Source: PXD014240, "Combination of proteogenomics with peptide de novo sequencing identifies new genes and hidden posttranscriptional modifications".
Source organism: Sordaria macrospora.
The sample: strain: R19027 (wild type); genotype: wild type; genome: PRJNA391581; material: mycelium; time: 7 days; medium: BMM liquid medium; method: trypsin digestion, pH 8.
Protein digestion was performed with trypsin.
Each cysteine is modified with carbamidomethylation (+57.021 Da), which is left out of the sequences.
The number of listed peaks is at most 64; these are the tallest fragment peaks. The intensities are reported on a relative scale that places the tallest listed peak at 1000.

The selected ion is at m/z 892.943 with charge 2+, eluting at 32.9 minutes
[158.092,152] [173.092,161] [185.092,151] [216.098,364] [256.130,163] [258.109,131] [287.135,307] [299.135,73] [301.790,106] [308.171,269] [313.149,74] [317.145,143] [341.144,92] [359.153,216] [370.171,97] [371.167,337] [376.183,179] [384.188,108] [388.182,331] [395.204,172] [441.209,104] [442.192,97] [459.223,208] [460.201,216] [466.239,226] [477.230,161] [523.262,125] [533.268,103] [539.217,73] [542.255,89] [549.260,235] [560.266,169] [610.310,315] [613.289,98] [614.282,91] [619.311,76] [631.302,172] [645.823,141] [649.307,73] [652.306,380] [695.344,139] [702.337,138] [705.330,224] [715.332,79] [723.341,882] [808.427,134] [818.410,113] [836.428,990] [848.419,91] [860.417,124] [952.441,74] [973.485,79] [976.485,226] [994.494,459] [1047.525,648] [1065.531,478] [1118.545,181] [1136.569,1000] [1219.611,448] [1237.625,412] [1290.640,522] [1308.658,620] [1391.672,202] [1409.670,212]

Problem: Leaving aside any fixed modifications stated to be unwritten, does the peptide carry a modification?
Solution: Modifications to report: none.

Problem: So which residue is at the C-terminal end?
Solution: Alanine (A).

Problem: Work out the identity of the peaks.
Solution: 376.183 y4; 477.230 y5 +T; 649.307 y7 +TA; 308.171 b3 +IGH; 395.204 b4 +S; 466.239 b5 +A; 523.262 b6 +G; 652.306 b7 +E; 723.341 b8 +A; 836.428 b9 +L; 994.494 b11 +GT; 1065.531 b12 +A; 533.268 b12++; 1136.569 b13 +A; 1237.625 b14 +T; 619.311 b14++; 1308.658 b15 +A; 848.419 b19++; 258.109 y3-NH3; 359.153 y4-NH3; 459.223 y5-H2O; 460.201 y5-NH3; 631.302 y7-H2O; 702.337 y8-H2O; 705.330 b8-H2O; 818.410 b9-H2O; 976.485 b11-H2O; 1047.525 b12-H2O; 1219.611 b14-H2O; 610.310 b14-H2O++; 1290.640 b15-H2O; 645.823 b15-H2O++; 695.344 a8; 808.427 a9; 173.092 TA internal; 216.098 TN internal; 287.135 TNA internal; 299.135 TTN-H2O internal; 317.145 TTN internal; 388.182 ATTN internal

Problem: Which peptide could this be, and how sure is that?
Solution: IGHSAGEALGTAATATTNAA 0.99

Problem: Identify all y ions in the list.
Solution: y4, y5 and y7.